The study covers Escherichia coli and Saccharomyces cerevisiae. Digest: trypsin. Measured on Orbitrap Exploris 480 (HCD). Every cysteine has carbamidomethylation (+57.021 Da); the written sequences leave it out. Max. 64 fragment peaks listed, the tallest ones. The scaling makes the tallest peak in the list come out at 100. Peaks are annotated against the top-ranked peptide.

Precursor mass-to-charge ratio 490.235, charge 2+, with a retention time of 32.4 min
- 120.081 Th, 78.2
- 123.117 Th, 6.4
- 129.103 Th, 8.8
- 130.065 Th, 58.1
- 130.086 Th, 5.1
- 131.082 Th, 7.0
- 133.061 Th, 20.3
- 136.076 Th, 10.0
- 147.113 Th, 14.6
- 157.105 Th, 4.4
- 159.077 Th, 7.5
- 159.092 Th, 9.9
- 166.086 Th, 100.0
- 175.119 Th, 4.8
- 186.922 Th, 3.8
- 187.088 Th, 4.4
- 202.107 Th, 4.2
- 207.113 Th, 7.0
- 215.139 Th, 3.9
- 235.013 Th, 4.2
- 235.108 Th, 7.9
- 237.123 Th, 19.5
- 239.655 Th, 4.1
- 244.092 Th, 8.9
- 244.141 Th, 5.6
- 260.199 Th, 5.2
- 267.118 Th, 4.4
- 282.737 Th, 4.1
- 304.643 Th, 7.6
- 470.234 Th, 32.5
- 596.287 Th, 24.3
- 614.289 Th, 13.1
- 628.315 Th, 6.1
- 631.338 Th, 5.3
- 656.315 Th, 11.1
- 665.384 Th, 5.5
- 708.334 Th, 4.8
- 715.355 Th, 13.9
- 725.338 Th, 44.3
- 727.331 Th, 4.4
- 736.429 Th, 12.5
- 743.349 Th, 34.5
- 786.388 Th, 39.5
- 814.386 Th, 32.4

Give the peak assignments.
166.086 = y(1) | 237.123 = y(2) | 244.141 = b(2) | 470.234 = b(4) | 656.315 = b(5) | 743.349 = b(6) | 814.386 = b(7) | 725.338 = b(6)-H2O | 715.355 = a(6) | 786.388 = a(7) | 131.082 = internal-SA-CO | 159.077 = internal-SA | 120.081 = F immonium | 159.092 = W immonium

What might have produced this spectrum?
RSPEWSAF
Confidence: 98%

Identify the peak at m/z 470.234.
The ion b(4) accounts for m/z 470.234: the first 4 residues (RSPE), charge 1+.

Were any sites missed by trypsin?
1; cleavage was missed after R1.

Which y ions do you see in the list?
y1 and y2.